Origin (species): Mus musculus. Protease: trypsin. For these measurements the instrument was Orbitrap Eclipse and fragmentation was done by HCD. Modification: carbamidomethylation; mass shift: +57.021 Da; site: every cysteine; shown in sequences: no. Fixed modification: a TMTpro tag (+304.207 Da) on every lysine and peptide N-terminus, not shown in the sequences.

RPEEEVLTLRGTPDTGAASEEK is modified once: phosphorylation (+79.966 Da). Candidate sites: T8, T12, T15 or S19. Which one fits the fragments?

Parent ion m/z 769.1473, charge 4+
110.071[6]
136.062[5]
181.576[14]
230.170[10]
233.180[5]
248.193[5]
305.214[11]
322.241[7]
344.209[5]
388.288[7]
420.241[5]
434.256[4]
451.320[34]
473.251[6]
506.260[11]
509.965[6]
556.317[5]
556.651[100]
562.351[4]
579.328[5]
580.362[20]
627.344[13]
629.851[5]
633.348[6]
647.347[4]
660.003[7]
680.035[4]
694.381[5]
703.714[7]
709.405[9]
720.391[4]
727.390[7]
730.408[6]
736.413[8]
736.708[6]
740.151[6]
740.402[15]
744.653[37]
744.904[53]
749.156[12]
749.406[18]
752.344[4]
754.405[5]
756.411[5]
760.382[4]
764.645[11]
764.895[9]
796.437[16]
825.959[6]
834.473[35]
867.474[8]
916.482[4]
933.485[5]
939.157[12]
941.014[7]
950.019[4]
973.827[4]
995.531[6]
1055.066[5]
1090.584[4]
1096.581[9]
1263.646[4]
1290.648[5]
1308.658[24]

The evidence from b14+++ at 660.003, y8+ at 1096.581 and y10+ at 1308.658 fits T12 and not T15. The signal assigned to b10+++ at 509.965 and b8++ at 629.851 is compatible with T12 and not with T8. T12 accounts for y4+ at 796.437, y8+ at 1096.581 and y10+ at 1308.658, which S19 cannot do. The modification is placed on T12, which gives RPEEEVLTLRGT(ph)PDTGAASEEK.

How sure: confident
Assigned peaks: whole tag 305.214, b3++ 344.209, y1+ 451.320, b5++ 473.251, b10+++ 509.965, y2-H2O+ 562.351, b7++ 579.328, y2+ 580.362, b8++ 629.851, b14+++ 660.003, y3+ 709.405, prec-H3PO4++++ 744.653, prec-H3PO4++++ 13C 744.904, prec-H2O++++ 764.645, prec-NH3++++ 764.895, y4+ 796.437, b12-H3PO4++ 834.473, y5+ 867.474, y7+ 995.531, b17-H3PO4++ 1055.066, b18-H3PO4++ 1090.584, y8+ 1096.581, y10-H2O+ 1290.648, y10+ 1308.658